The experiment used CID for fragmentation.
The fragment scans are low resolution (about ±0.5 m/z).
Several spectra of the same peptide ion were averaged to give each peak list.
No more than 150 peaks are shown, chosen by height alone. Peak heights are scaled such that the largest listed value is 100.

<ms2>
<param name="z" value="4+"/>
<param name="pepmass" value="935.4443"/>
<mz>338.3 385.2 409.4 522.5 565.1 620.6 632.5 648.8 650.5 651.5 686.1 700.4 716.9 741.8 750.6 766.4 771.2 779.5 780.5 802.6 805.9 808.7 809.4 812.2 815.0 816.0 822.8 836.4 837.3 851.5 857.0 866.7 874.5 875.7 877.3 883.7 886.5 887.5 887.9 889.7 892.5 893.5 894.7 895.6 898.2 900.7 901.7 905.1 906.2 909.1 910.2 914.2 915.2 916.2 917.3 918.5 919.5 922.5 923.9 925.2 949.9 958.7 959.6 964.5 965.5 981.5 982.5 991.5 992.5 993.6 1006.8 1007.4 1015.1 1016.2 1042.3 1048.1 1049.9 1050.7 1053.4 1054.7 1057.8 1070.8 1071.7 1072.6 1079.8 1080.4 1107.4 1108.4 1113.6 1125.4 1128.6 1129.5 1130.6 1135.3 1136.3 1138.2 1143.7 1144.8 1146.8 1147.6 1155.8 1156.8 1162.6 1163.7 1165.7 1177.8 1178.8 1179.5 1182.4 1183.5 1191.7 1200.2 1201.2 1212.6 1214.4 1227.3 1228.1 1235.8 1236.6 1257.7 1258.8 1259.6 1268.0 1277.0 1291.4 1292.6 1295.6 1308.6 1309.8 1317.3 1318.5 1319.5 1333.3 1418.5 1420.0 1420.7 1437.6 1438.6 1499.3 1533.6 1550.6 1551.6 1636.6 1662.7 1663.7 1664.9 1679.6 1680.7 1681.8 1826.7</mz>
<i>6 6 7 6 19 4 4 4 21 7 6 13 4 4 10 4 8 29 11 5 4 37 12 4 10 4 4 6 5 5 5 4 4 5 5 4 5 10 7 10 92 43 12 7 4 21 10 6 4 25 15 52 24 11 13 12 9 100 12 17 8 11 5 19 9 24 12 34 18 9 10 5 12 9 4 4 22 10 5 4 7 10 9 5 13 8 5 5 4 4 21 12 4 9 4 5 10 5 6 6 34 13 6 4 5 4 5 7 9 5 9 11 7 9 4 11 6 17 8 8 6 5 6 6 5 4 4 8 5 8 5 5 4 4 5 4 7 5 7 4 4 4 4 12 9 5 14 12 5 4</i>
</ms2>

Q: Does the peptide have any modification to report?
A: Yes. Reportable: oxidation on M3.

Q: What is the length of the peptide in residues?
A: Its length is 31 residues.

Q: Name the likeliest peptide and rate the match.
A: {"GDM[Oxidation]QDHEKVLEIPDRDSEEELEHVIEQIAYR": "almost certain, 99%"}

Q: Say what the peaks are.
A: 922.5: y23-H2O+++ or y15++, 892.5: y7, 914.2: y15-H2O++, 893.5: y7 isotope, 808.7: y20-H2O+++, 991.5: y8 or b17++, 1155.8: y19-H2O++, 779.5: y6, 1128.6: y9, 650.5: y5, 565.1: y9++, 700.4: b6, 1129.5: y9 isotope, 780.5: y6 isotope, 750.6: y12++, 1257.7: y10, 409.4: y3, 651.5: y5 isotope, 1258.8: y10 isotope, 338.3: y2, 874.5: y7-H2O

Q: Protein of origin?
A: Band 3 anion transport protein (Slc4a1, P23562), residues 2 to 32.

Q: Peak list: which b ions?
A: b6.

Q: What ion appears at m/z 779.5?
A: m/z 779.5, ion y6, the last 6 residues (EQIAYR), charge 1+.